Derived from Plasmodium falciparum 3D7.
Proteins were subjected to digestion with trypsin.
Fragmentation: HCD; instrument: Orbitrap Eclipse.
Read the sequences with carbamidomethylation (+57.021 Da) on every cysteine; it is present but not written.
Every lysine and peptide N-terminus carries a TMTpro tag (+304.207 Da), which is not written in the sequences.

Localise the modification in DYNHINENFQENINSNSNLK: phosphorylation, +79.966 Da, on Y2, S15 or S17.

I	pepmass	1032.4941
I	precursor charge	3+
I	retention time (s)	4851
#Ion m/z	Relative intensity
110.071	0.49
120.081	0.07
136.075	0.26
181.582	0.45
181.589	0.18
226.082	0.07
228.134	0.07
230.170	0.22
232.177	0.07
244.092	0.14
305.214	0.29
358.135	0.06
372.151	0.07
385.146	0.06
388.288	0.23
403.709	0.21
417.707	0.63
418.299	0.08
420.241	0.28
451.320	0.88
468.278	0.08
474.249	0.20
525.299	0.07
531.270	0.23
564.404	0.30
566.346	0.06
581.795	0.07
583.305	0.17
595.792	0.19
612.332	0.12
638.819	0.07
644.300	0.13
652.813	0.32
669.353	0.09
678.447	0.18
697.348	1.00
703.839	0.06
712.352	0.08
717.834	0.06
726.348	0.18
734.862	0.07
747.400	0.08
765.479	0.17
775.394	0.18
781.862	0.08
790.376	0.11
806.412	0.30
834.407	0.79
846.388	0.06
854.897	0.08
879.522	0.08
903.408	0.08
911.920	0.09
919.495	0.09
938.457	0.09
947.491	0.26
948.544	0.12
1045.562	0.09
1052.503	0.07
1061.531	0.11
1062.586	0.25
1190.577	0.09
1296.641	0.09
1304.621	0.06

The fragment evidence, y4+ at 765.479 and y5+ at 879.522, agrees with S15 but not with S17. b4++ at 417.707, b3+ at 697.348 and b4+ at 834.407: consistent with S15, not with Y2. The site of modification is S15; the peptide is DYNHINENFQENINS[+79.9663]NSNLK.

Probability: 99%
Peak identities: 110.071 = immonium H, 120.081 = immonium F, 136.075 = immonium Y, 226.082 = NE-H2O internal, 228.134 = IN internal, 244.092 = NE internal, 305.214 = cleaved tag, 358.135 = NEN internal, 372.151 = QEN internal, 417.707 = b4++, 420.241 = b1+, 451.320 = y1+, 474.249 = b5++, 531.270 = b6++, 564.404 = y2+, 583.305 = b2+, 595.792 = b7++, 644.300 = b8-NH3++, 652.813 = b8++, 669.353 = a3+, 678.447 = y3+, 697.348 = b3+, 717.834 = b9-NH3++, 726.348 = b9++, 765.479 = y4+, 781.862 = b10-NH3++, 790.376 = b10++, 806.412 = a4+, 834.407 = b4+, 846.388 = b11-NH3++, 854.897 = b11++, 879.522 = y5+, 903.408 = b12-NH3++, 911.920 = b12++, 919.495 = a5+, 947.491 = b5+, 948.544 = y6-H3PO4+, 1061.531 = b6+, 1062.586 = y7-H3PO4+, 1190.577 = b7+, 1304.621 = b8+